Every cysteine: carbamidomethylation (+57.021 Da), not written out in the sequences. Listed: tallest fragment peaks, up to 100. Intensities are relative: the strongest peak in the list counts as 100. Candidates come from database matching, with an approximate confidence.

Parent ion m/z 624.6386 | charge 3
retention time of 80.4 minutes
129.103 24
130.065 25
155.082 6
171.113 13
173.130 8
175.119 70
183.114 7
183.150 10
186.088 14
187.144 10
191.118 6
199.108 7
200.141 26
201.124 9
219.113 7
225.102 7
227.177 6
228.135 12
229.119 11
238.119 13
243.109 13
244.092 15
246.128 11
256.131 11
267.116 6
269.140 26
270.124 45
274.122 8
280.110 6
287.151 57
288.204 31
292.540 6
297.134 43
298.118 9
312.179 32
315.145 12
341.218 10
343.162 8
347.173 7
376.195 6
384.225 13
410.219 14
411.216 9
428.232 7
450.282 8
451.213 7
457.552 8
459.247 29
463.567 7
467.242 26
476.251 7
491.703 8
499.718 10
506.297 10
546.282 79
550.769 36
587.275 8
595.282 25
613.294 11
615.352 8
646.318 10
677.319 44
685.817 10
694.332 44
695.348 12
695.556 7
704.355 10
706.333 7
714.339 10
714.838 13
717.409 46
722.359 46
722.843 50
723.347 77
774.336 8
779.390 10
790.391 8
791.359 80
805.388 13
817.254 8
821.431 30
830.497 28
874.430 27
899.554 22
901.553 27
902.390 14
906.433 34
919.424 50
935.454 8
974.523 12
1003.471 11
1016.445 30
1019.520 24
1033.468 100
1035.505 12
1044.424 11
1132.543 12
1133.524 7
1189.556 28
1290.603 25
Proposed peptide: QWIGPTGVNQNMSFHR 99%
Modified residues: none
Theoretical neutral mass: 1870.8897 Da
Precursor mass error: +2.3 ppm
Source protein: T-cell surface glycoprotein CD5 (Cd5, P13379)
Organism: Mus musculus
Order not shown by the fragments: Q1-W2
Peak labels: 1033.468: y8, 791.359: y6, 546.282: y4, 723.347: b7-NH3, 175.119: y1, 287.151: a2, 919.424: y7, 722.843: y13 2+, 722.359: b7-H2O, 677.319: y5, 694.332: y12 2+, 297.134: b2-H2O, 312.179: y2, 1016.445: y8-NH3, 821.431: b8-H2O, 459.247: y3, 1189.556: y10, 467.242: b4-H2O, 1290.603: y11, 595.282: y10 2+, 410.219: b3-H2O, 902.390: y7-NH3, 238.119: internal GPT-H2O, 243.109: internal NQ, 171.113: internal IG, 1132.543: y9, 315.145: b2, 256.131: internal GPT, 685.817: y12-NH3 2+, 779.390: y14 2+, 298.118: b2-NH3, 774.336: y6-NH3, 451.213: y7-H2O 2+, 428.232: b3, 199.108: internal PT, 155.082: internal GP

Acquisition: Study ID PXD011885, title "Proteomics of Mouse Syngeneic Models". Material from Mus musculus was analysed. Sample details: strain: EL4; tumor type: T cell lymphoma; extract: membrane-enriched fraction. Proteolysis: trypsin. Instrument: Q Exactive, HCD.